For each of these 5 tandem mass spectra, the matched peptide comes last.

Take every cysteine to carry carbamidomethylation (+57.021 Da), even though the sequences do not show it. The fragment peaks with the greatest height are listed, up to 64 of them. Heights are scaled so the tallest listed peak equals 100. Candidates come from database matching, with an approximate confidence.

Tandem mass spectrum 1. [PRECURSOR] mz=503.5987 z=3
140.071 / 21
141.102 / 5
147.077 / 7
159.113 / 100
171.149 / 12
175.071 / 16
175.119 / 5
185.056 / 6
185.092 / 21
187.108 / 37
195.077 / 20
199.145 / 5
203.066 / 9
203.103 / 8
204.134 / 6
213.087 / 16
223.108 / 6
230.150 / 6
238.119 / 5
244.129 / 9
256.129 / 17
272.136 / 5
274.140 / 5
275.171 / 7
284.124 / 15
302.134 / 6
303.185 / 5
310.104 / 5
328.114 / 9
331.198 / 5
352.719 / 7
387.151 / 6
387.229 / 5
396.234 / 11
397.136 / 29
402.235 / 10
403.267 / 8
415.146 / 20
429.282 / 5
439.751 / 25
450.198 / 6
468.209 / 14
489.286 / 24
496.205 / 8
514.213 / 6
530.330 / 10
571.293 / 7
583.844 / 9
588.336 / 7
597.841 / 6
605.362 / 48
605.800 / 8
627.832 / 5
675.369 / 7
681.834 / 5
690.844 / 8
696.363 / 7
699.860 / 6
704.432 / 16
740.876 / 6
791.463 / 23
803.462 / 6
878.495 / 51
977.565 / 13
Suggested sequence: ETDSVVSSVTTKAKG
Chance of being right: 0.99
Alternatives: -
Ions assigned:
140.071 / 21 "unassigned"
141.102 / 5 "unassigned"
147.077 / 7 "internal SS-CO"
159.113 / 100 "unassigned"
171.149 / 12 "internal VV-CO"
175.071 / 16 "internal SS"
175.119 / 5 "unassigned"
185.056 / 6 "internal DS-H2O"
185.092 / 21 "unassigned"
187.108 / 37 "y2-NH3"
195.077 / 20 "unassigned"
199.145 / 5 "internal VV"
203.066 / 9 "internal DS"
203.103 / 8 "a2"
204.134 / 6 "y2"
213.087 / 16 "b2-H2O"
223.108 / 6 "unassigned"
230.150 / 6 "internal TK"
238.119 / 5 "unassigned"
244.129 / 9 "unassigned"
256.129 / 17 "internal VSS-H2O"
272.136 / 5 "unassigned"
274.140 / 5 "internal VSS"
275.171 / 7 "y3"
284.124 / 15 "internal DSV-H2O"
302.134 / 6 "internal DSV"
303.185 / 5 "y6 2+"
310.104 / 5 "unassigned"
328.114 / 9 "b3-H2O"
331.198 / 5 "internal TTK"
352.719 / 7 "y7 2+"
387.151 / 6 "unassigned"
387.229 / 5 "y8-H2O 2+"
396.234 / 11 "y8 2+"
397.136 / 29 "unassigned"
402.235 / 10 "internal TTKA"
403.267 / 8 "y4"
415.146 / 20 "b4-H2O"
429.282 / 5 "internal TKAK"
439.751 / 25 "y9 2+"
450.198 / 6 "unassigned"
468.209 / 14 "unassigned"
489.286 / 24 "y10 2+"
496.205 / 8 "unassigned"
514.213 / 6 "b5-H2O"
530.330 / 10 "unassigned"
571.293 / 7 "unassigned"
583.844 / 9 "unassigned"
588.336 / 7 "y6-NH3"
597.841 / 6 "unassigned"
605.362 / 48 "y6"
605.800 / 8 "unassigned"
627.832 / 5 "unassigned"
675.369 / 7 "unassigned"
681.834 / 5 "unassigned"
690.844 / 8 "unassigned"
696.363 / 7 "unassigned"
699.860 / 6 "unassigned"
704.432 / 16 "y7"
740.876 / 6 "unassigned"
791.463 / 23 "y8"
803.462 / 6 "unassigned"
878.495 / 51 "y9"
977.565 / 13 "y10"

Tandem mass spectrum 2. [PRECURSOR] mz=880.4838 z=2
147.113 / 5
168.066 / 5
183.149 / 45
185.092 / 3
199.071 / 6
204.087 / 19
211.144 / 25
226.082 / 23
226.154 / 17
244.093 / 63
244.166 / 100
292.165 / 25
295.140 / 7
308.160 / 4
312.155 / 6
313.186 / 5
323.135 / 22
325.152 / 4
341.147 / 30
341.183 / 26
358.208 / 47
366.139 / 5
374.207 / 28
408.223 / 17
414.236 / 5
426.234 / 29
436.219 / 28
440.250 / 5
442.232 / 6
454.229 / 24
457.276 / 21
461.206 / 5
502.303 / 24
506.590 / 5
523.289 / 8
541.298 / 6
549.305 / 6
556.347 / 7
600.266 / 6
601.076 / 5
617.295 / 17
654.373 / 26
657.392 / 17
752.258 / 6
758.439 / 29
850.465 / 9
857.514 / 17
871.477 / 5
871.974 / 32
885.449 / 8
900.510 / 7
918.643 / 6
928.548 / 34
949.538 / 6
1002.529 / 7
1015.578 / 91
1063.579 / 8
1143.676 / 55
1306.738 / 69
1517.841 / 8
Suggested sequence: ENPIYKSAVTTVVNPK
Chance of being right: 0.99
Alternatives: -
Ions assigned:
147.113 / 5 "y1"
168.066 / 5 "unassigned"
183.149 / 45 "internal PI-CO"
185.092 / 3 "unassigned"
199.071 / 6 "unassigned"
204.087 / 19 "unassigned"
211.144 / 25 "internal PI"
226.082 / 23 "b2-H2O"
226.154 / 17 "y2-H2O"
244.093 / 63 "b2"
244.166 / 100 "y2"
292.165 / 25 "internal YK"
295.140 / 7 "unassigned"
308.160 / 4 "unassigned"
312.155 / 6 "unassigned"
313.186 / 5 "internal VVN"
323.135 / 22 "b3-H2O"
325.152 / 4 "unassigned"
341.147 / 30 "b3"
341.183 / 26 "y3-NH3"
358.208 / 47 "y3"
366.139 / 5 "unassigned"
374.207 / 28 "internal PIY"
408.223 / 17 "unassigned"
414.236 / 5 "internal TVVN"
426.234 / 29 "a4"
436.219 / 28 "b4-H2O"
440.250 / 5 "y4-NH3"
442.232 / 6 "unassigned"
454.229 / 24 "b4"
457.276 / 21 "y4"
461.206 / 5 "unassigned"
502.303 / 24 "internal PIYK"
506.590 / 5 "unassigned"
523.289 / 8 "unassigned"
541.298 / 6 "unassigned"
549.305 / 6 "unassigned"
556.347 / 7 "y5"
600.266 / 6 "b5-NH3"
601.076 / 5 "unassigned"
617.295 / 17 "b5"
654.373 / 26 "unassigned"
657.392 / 17 "y6"
752.258 / 6 "unassigned"
758.439 / 29 "y7"
850.465 / 9 "unassigned"
857.514 / 17 "y8"
871.477 / 5 "parent-H2O 2+"
871.974 / 32 "parent-NH3 2+"
885.449 / 8 "b8-H2O"
900.510 / 7 "unassigned"
918.643 / 6 "unassigned"
928.548 / 34 "y9"
949.538 / 6 "unassigned"
1002.529 / 7 "b9"
1015.578 / 91 "y10"
1063.579 / 8 "unassigned"
1143.676 / 55 "y11"
1306.738 / 69 "y12"
1517.841 / 8 "unassigned"

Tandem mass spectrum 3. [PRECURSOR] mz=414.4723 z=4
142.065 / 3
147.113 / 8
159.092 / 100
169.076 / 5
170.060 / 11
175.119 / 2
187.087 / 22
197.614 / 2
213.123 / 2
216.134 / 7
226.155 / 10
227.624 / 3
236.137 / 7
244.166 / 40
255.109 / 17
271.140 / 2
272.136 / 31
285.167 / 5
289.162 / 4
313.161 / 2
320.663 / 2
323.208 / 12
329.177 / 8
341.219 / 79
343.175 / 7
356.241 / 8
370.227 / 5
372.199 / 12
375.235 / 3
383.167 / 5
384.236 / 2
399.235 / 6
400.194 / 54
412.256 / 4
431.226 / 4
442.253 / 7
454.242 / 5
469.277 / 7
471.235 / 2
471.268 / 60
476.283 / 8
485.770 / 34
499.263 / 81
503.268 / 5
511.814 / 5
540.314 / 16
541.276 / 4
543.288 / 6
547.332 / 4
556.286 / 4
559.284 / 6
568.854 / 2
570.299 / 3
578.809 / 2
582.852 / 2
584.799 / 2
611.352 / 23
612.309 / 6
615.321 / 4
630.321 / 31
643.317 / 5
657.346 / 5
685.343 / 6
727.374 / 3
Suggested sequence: DRQVWSGSKAAGAPPK
Chance of being right: 0.99
Alternatives: -
Ions assigned:
142.065 / 3 "unassigned"
147.113 / 8 "y1"
159.092 / 100 "imm. W"
169.076 / 5 "unassigned"
170.060 / 11 "unassigned"
175.119 / 2 "unassigned"
187.087 / 22 "unassigned"
197.614 / 2 "unassigned"
213.123 / 2 "unassigned"
216.134 / 7 "internal SK"
226.155 / 10 "y2-H2O"
227.624 / 3 "unassigned"
236.137 / 7 "unassigned"
244.166 / 40 "y2"
255.109 / 17 "b2-NH3"
271.140 / 2 "internal AAGA"
272.136 / 31 "b2"
285.167 / 5 "internal RQ"
289.162 / 4 "unassigned"
313.161 / 2 "unassigned"
320.663 / 2 "unassigned"
323.208 / 12 "y3-H2O"
329.177 / 8 "unassigned"
341.219 / 79 "y3"
343.175 / 7 "b5 2+"
356.241 / 8 "unassigned"
370.227 / 5 "y8 2+"
372.199 / 12 "a3"
375.235 / 3 "unassigned"
383.167 / 5 "b3-NH3"
384.236 / 2 "internal RQV"
399.235 / 6 "unassigned"
400.194 / 54 "b3"
412.256 / 4 "y4"
431.226 / 4 "unassigned"
442.253 / 7 "y10 2+"
454.242 / 5 "unassigned"
469.277 / 7 "y5"
471.235 / 2 "unassigned"
471.268 / 60 "a4"
476.283 / 8 "unassigned"
485.770 / 34 "y11 2+"
499.263 / 81 "b4"
503.268 / 5 "unassigned"
511.814 / 5 "unassigned"
540.314 / 16 "y6"
541.276 / 4 "unassigned"
543.288 / 6 "unassigned"
547.332 / 4 "unassigned"
556.286 / 4 "unassigned"
559.284 / 6 "unassigned"
568.854 / 2 "unassigned"
570.299 / 3 "y12-NH3 2+"
578.809 / 2 "y12 2+"
582.852 / 2 "unassigned"
584.799 / 2 "b11-H2O 2+"
611.352 / 23 "y7"
612.309 / 6 "unassigned"
615.321 / 4 "unassigned"
630.321 / 31 "unassigned"
643.317 / 5 "unassigned"
657.346 / 5 "a5"
685.343 / 6 "b5"
727.374 / 3 "unassigned"

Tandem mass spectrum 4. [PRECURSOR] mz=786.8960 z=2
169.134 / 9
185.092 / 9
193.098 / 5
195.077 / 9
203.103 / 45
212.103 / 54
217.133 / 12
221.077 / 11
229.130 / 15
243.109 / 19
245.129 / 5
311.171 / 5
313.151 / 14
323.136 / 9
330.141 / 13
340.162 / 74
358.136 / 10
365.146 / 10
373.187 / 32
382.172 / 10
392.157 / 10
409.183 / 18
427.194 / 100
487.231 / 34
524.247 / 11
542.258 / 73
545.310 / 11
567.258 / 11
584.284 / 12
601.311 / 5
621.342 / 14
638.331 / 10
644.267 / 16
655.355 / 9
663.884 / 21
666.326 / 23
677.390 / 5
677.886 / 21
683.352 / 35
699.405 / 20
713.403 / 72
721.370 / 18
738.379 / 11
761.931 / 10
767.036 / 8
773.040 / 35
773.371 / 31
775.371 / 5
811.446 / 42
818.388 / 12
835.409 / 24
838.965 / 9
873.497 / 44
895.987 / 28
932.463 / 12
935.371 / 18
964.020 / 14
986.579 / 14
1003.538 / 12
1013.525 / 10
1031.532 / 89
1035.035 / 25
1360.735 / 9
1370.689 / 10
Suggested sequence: GYKPFQNPVPNQSP
Chance of being right: 0.90
Alternatives: -
Ions assigned:
169.134 / 9 "unassigned"
185.092 / 9 "y2-H2O"
193.098 / 5 "a2"
195.077 / 9 "unassigned"
203.103 / 45 "y2"
212.103 / 54 "unassigned"
217.133 / 12 "unassigned"
221.077 / 11 "unassigned"
229.130 / 15 "unassigned"
243.109 / 19 "unassigned"
245.129 / 5 "unassigned"
311.171 / 5 "internal NPV"
313.151 / 14 "y3-H2O"
323.136 / 9 "unassigned"
330.141 / 13 "internal NQS"
340.162 / 74 "internal QNP"
358.136 / 10 "unassigned"
365.146 / 10 "unassigned"
373.187 / 32 "internal PFQ"
382.172 / 10 "unassigned"
392.157 / 10 "unassigned"
409.183 / 18 "unassigned"
427.194 / 100 "y4-H2O"
487.231 / 34 "internal PFQN"
524.247 / 11 "y5-H2O"
542.258 / 73 "y5"
545.310 / 11 "unassigned"
567.258 / 11 "unassigned"
584.284 / 12 "internal PFQNP"
601.311 / 5 "unassigned"
621.342 / 14 "unassigned"
638.331 / 10 "unassigned"
644.267 / 16 "unassigned"
655.355 / 9 "unassigned"
663.884 / 21 "unassigned"
666.326 / 23 "unassigned"
677.390 / 5 "unassigned"
677.886 / 21 "unassigned"
683.352 / 35 "internal PFQNPV"
699.405 / 20 "unassigned"
713.403 / 72 "unassigned"
721.370 / 18 "b6"
738.379 / 11 "y7"
761.931 / 10 "unassigned"
767.036 / 8 "unassigned"
773.040 / 35 "unassigned"
773.371 / 31 "unassigned"
775.371 / 5 "unassigned"
811.446 / 42 "unassigned"
818.388 / 12 "b7-NH3"
835.409 / 24 "b7"
838.965 / 9 "unassigned"
873.497 / 44 "unassigned"
895.987 / 28 "unassigned"
932.463 / 12 "b8"
935.371 / 18 "unassigned"
964.020 / 14 "unassigned"
986.579 / 14 "unassigned"
1003.538 / 12 "a9"
1013.525 / 10 "b9-H2O"
1031.532 / 89 "b9"
1035.035 / 25 "unassigned"
1360.735 / 9 "unassigned"
1370.689 / 10 "b12"

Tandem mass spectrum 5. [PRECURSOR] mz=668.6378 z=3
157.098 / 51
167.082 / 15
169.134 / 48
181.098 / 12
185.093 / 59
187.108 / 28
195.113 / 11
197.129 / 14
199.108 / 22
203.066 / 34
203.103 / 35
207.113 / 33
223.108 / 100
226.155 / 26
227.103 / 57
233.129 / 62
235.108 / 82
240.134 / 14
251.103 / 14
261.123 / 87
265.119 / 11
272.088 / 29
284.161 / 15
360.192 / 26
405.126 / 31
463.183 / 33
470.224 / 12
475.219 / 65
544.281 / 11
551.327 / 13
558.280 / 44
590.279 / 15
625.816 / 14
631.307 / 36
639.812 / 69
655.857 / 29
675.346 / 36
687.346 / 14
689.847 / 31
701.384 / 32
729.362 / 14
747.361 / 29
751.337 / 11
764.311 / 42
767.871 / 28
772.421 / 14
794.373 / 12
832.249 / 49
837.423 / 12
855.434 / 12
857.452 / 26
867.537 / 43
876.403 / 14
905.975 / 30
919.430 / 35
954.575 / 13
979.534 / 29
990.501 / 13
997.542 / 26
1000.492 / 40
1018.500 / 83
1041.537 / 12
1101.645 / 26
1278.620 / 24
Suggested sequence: VPKHEYTYPYVDSSDFG
Chance of being right: 0.90
Alternatives: -
Ions assigned:
157.098 / 51 "unassigned"
167.082 / 15 "unassigned"
169.134 / 48 "a2"
181.098 / 12 "unassigned"
185.093 / 59 "unassigned"
187.108 / 28 "unassigned"
195.113 / 11 "unassigned"
197.129 / 14 "b2"
199.108 / 22 "unassigned"
203.066 / 34 "unassigned"
203.103 / 35 "unassigned"
207.113 / 33 "unassigned"
223.108 / 100 "y2"
226.155 / 26 "unassigned"
227.103 / 57 "unassigned"
233.129 / 62 "unassigned"
235.108 / 82 "unassigned"
240.134 / 14 "unassigned"
251.103 / 14 "unassigned"
261.123 / 87 "unassigned"
265.119 / 11 "unassigned"
272.088 / 29 "unassigned"
284.161 / 15 "unassigned"
360.192 / 26 "internal PYV"
405.126 / 31 "internal DSSD"
463.183 / 33 "unassigned"
470.224 / 12 "unassigned"
475.219 / 65 "internal PYVD"
544.281 / 11 "unassigned"
551.327 / 13 "unassigned"
558.280 / 44 "b9 2+"
590.279 / 15 "unassigned"
625.816 / 14 "unassigned"
631.307 / 36 "unassigned"
639.812 / 69 "b10 2+"
655.857 / 29 "unassigned"
675.346 / 36 "unassigned"
687.346 / 14 "unassigned"
689.847 / 31 "unassigned"
701.384 / 32 "unassigned"
729.362 / 14 "unassigned"
747.361 / 29 "unassigned"
751.337 / 11 "unassigned"
764.311 / 42 "unassigned"
767.871 / 28 "unassigned"
772.421 / 14 "unassigned"
794.373 / 12 "unassigned"
832.249 / 49 "unassigned"
837.423 / 12 "b7-H2O"
855.434 / 12 "b7"
857.452 / 26 "unassigned"
867.537 / 43 "unassigned"
876.403 / 14 "unassigned"
905.975 / 30 "unassigned"
919.430 / 35 "unassigned"
954.575 / 13 "unassigned"
979.534 / 29 "unassigned"
990.501 / 13 "a8"
997.542 / 26 "unassigned"
1000.492 / 40 "b8-H2O"
1018.500 / 83 "b8"
1041.537 / 12 "unassigned"
1101.645 / 26 "unassigned"
1278.620 / 24 "b10"

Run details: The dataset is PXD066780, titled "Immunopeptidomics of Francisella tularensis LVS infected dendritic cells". The study identifies MHC class II peptides from Francisella tularensis presented by mouse bone marrow-derived dendritic cells infected with the LVS strain or its dsbA deletion mutant, with lipopolysaccharide-stimulated uninfected cells as controls. It also compares the proteomes of in vitro cultured LVS and LVS dsbA mutant bacteria by label-free quantitation. The spectra come from peptides that were not subjected to protease digestion. For these measurements the instrument was Q Exactive.